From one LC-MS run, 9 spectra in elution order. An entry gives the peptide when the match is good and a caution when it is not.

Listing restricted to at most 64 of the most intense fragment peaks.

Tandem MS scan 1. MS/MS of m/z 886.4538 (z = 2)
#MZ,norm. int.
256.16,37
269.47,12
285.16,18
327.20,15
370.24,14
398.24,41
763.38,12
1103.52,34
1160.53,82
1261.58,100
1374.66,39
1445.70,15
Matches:
* AAIAALTGPQDEAEKMR | 0.90
Fragment assignments: 256.16 -> b_3+ | 327.20 -> b_4+ | 398.24 -> b_5+ | 763.38 -> y_6+ | 1103.52 -> y_9+ | 1160.53 -> y_10+ | 1261.58 -> y_11+ | 1374.66 -> y_12+ | 1445.70 -> y_13+

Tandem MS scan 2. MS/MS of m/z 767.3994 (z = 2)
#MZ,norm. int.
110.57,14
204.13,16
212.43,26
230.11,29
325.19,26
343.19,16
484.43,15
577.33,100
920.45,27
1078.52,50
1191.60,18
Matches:
* GATLLGTGGGGDPYIGK | 0.90
Fragment assignments: 204.13 -> y_2+ | 230.11 -> b_3+ | 325.19 -> b_4-H2O+ | 343.19 -> b_4+ | 577.33 -> y_5+ | 920.45 -> y_10+ | 1078.52 -> y_12+ | 1191.60 -> y_13+

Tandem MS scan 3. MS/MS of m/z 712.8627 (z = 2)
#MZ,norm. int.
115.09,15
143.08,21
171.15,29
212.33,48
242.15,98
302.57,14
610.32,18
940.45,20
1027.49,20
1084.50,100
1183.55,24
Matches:
* AAVVGSGSWGTTFGK | 0.90
Fragment assignments: 115.09 -> a_2+ | 143.08 -> b_2+ | 242.15 -> b_3+ | 610.32 -> y_6+ | 940.45 -> y_9+ | 1027.49 -> y_10+ | 1084.50 -> y_11+ | 1183.55 -> y_12+

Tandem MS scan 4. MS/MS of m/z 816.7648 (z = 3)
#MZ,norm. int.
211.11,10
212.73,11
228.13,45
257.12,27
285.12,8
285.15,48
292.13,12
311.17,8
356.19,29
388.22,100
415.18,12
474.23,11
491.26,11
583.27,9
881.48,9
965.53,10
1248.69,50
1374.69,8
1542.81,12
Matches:
* VQGAYPAPTTDVPVHAELTIPGSK | 0.90
Fragment assignments: 211.11 -> b_2-NH3+ | 228.13 -> b_2+ | 257.12 -> internal QGA | 285.15 -> b_3+ | 292.13 -> internal GAY | 356.19 -> b_4+ | 388.22 -> y_4+ | 415.18 -> internal PTTD | 583.27 -> internal PAPTTD | 881.48 -> y_17++ | 965.53 -> y_19++ | 1248.69 -> y_12+

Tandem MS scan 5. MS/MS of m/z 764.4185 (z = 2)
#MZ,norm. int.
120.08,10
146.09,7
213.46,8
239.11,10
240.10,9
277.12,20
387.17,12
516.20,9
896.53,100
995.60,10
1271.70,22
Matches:
* QQFEVPIQAAIGAR | 0.60
Fragment assignments: 120.08 -> imm F | 239.11 -> b_2-H2O+ | 240.10 -> b_2-NH3+ | 277.12 -> internal FE | 387.17 -> b_3-NH3+ | 516.20 -> b_4-NH3+ | 896.53 -> y_9+ | 995.60 -> y_10+ | 1271.70 -> y_12+

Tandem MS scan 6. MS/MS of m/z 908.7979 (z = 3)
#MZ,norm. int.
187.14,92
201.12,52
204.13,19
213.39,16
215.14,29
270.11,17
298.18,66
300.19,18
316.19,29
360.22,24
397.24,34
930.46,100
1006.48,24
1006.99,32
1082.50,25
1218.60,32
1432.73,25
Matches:
* TLTVVAQPGDYFTLC[+57.0215]KPGMIGDGVGK | 0.90
Fragment assignments: 187.14 -> a_2+ | 201.12 -> internal TV | 204.13 -> y_2+ | 215.14 -> b_2+ | 270.11 -> internal PGD | 298.18 -> b_3-H2O+ | 300.19 -> internal TVV | 316.19 -> b_3+ | 360.22 -> y_4+ | 397.24 -> b_4-H2O+ | 930.46 -> y_10+ | 1006.48 -> y_19++ | 1006.99 -> y_19++ 13C | 1218.60 -> y_12+ | 1432.73 -> y_14+

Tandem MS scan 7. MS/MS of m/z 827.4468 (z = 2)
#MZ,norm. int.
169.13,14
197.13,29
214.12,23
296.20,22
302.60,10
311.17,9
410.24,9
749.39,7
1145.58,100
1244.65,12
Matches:
* VNPVVPEAVLMVC[+57.0215]AR | 0.90
Fragment assignments: 169.13 -> internal PV-CO | 197.13 -> internal PV | 214.12 -> b_2+ | 296.20 -> internal PVV | 311.17 -> b_3+ | 410.24 -> b_4+ | 749.39 -> y_6+ | 1145.58 -> y_10+ | 1244.65 -> y_11+

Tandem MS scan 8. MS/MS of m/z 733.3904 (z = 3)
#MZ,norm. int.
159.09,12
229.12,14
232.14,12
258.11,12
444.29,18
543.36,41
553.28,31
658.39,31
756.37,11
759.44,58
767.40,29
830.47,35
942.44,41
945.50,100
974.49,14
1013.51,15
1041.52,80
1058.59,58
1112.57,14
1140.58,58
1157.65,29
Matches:
* AGEVQRDWVVIDATDVVLGR | 0.99
Fragment assignments: 159.09 -> imm W | 229.12 -> internal EV | 232.14 -> y_2+ | 258.11 -> b_3+ | 444.29 -> y_4+ | 543.36 -> y_5+ | 658.39 -> y_6+ | 756.37 -> b_7+ | 759.44 -> y_7+ | 830.47 -> y_8+ | 942.44 -> b_8+ | 945.50 -> y_9+ | 1013.51 -> a_9+ | 1041.52 -> b_9+ | 1058.59 -> y_10+ | 1140.58 -> b_10+ | 1157.65 -> y_11+

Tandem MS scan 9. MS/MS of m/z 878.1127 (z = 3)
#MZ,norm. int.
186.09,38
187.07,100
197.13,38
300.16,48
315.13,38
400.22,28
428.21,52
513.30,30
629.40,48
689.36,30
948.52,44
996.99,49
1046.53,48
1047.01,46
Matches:
* GAGELLVNSIDADGTRDGFDLELVR | 0.90
Fragment assignments: 186.09 -> b_3+ | 187.07 -> internal GE | 300.16 -> internal GEL | 315.13 -> b_4+ | 400.22 -> a_5+ | 428.21 -> b_5+ | 629.40 -> y_5+ | 689.36 -> y_12++ | 948.52 -> y_8+ | 996.99 -> y_18++ | 1046.53 -> y_19++

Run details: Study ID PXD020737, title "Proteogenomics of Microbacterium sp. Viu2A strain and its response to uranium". organism=Microbacterium sp. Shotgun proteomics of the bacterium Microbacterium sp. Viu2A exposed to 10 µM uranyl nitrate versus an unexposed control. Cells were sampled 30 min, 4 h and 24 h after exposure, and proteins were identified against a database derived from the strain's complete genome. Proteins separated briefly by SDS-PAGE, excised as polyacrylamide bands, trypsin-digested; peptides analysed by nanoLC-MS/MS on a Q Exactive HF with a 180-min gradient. Recorded for this sample: strain: Viu2A. Protein digestion was performed with trypsin. Data acquired on Q Exactive HF.